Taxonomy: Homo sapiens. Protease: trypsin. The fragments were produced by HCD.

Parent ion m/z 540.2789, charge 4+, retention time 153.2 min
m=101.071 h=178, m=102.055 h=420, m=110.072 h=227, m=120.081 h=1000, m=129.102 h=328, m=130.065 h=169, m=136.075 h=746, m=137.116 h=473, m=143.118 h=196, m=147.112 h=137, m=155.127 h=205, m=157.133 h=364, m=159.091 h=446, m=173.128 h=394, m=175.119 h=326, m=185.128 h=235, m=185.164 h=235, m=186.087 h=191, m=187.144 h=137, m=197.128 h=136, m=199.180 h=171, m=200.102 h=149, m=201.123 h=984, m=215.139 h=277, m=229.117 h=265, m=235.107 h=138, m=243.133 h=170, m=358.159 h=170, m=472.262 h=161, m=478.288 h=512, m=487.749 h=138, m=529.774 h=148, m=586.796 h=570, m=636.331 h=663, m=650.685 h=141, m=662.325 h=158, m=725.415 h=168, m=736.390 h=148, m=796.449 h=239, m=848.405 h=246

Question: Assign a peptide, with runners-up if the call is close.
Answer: LEDLSESIVNDFAYMKKR
Probability correct: 0.99

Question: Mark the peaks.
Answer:
m/z 102.06: immonium E
m/z 120.08: immonium F
m/z 136.08: immonium Y
m/z 175.12: y1+
m/z 215.14: a2+
m/z 243.13: b2+
m/z 358.16: b3+
m/z 472.26: y7++
m/z 529.77: y8++
m/z 586.80: y9++
m/z 636.33: y10++
m/z 725.42: y5+
m/z 736.39: y12++
m/z 796.45: y6+